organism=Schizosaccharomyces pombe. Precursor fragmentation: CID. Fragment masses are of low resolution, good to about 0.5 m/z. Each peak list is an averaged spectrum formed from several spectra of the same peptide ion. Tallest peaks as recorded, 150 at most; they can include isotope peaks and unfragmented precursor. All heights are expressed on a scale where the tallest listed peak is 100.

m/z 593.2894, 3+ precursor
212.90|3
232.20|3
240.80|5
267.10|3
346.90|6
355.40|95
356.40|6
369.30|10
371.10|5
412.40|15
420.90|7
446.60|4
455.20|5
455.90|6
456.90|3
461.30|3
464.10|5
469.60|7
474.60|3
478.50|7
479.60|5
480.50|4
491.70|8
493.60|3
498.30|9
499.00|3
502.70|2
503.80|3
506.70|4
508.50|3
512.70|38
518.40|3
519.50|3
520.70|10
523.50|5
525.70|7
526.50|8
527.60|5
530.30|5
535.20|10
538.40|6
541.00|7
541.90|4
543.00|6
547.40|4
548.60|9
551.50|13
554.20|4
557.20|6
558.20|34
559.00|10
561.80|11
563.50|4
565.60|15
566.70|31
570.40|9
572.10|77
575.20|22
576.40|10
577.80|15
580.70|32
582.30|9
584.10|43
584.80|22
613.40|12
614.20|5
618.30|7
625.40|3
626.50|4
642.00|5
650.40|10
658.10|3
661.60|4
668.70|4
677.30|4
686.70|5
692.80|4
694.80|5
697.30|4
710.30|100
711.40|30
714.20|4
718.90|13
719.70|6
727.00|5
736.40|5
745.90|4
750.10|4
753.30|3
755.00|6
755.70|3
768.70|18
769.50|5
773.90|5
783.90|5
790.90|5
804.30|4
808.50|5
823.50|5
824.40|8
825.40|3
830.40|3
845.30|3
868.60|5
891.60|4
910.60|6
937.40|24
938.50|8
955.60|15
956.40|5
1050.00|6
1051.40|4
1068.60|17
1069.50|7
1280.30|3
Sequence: LEVHM[Oxidation]EISLPDEHGR [near certain]
Mods: oxidation on M5 | Share of listed intensity explained: 28% | Backbone bonds with an ion: 11 of 14 | Protein: Vesicular-fusion protein sec18 (sec18, Q9P7Q4) | Species: Schizosaccharomyces pombe
Assignments: {"232.20": "y2", "369.30": "y3", "412.40": "y7^2+", "498.30": "y4", "512.70": "y9^2+ or y13^3+", "535.20": "b9^2+", "613.40": "y5", "626.50": "b5", "650.40": "y11^2+", "710.30": "y6", "711.40": "y6 iso1", "718.90": "y12^2+", "768.70": "y13^2+", "823.50": "y7", "868.60": "b7", "910.60": "y8", "955.60": "b8", "956.40": "b8 iso1", "1068.60": "b9", "1069.50": "b9 iso1"}